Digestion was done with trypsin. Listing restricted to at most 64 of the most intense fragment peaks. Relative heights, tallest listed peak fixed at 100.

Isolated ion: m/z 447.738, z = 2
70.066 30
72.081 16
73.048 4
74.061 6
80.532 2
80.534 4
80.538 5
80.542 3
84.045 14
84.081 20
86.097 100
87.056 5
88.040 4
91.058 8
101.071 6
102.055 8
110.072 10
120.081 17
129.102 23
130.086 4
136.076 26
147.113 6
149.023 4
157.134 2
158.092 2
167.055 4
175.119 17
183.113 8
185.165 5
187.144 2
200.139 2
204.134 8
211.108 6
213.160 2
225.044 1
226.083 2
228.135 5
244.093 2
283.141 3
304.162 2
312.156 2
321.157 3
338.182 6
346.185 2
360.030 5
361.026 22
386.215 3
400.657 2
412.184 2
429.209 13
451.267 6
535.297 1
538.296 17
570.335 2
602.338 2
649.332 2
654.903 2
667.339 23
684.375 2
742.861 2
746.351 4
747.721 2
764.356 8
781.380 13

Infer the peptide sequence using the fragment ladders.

Neutral mass 893.461 Da (precursor m/z 447.738, 2+).

For the y series, read from the C-terminus and start from water plus a proton (19.018):
y1 175.119: +156.101 = R
y2 338.182: +163.063 = Y
y3 451.267: +113.085 = L/I
y4 538.296: +87.029 = S
y5 667.339: +129.043 = E
y6 781.380: +114.041 = N
Delta (MH+ - last y): 113.09 = L/I

The matched peptide is LNESLYR, calculated mass 893.461 Da. These steps cannot tell L from I.

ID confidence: 0.99
Labelled peaks:
84.045 → imm(E-H2O)
86.097 → imm(L/I)
87.056 → imm(N)
102.055 → imm(E)
136.076 → imm(Y)
158.092 → y1-NH3
175.119 → y1
200.139 → a2
211.108 → b2-NH3
226.083 → internal NE-H2O
228.135 → b2
244.093 → internal NE
321.157 → y2-NH3
338.182 → y2
451.267 → y3
538.296 → y4
649.332 → y5-H2O
667.339 → y5
764.356 → y6-NH3
781.380 → y6